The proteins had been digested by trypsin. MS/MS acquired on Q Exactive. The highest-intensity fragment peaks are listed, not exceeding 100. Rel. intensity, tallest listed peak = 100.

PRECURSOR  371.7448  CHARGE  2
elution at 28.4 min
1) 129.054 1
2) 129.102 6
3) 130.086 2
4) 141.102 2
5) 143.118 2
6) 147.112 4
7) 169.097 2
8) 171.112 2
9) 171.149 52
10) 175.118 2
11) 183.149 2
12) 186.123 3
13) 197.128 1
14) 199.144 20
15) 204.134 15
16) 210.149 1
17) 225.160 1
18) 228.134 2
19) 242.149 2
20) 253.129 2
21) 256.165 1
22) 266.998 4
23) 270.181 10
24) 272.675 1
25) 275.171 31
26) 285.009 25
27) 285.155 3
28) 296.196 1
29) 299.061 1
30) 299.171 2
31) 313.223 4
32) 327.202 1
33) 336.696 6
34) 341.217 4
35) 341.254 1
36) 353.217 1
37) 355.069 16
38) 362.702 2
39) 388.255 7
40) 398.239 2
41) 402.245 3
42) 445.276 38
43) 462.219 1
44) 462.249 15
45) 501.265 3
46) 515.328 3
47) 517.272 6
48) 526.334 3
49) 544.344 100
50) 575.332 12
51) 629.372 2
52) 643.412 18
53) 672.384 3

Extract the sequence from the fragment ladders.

The precursor is at m/z 371.7448, its charge is 2+, and its neutral mass is 741.475 Da.

From a start of water plus a proton (19.018), the y ions read from the C-terminal end:
y1 147.112: +128.094 = K
y2 204.134: +57.022 = G
y3 275.171: +71.037 = A
y4 388.255: +113.084 = L/I
y5 445.276: +57.021 = G
y6 544.344: +99.068 = V
y7 643.412: +99.068 = V
Gap from the last y ion to MH+: 99.07 = V

The peptide VVVGIAGK is the match, with a theoretical mass of 741.475 Da. Caveat: nothing in these steps tells L from I.

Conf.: almost certain
Identified fragments: 544.344 = y6; 171.149 = a2; 445.276 = y5; 275.171 = y3; 199.144 = b2; 643.412 = y7; 204.134 = y2; 270.181 = VGI internal; 388.255 = y4; 129.102 = y1-18; 147.112 = y1; 341.217 = VGIA internal; 186.123 = y2-18; 171.112 = GI internal; 143.118 = GI-28 internal; 242.149 = GIA internal; 130.086 = y1-17; 299.171 = GIAG internal; 256.165 = VVG internal; 272.675 = y6(2+)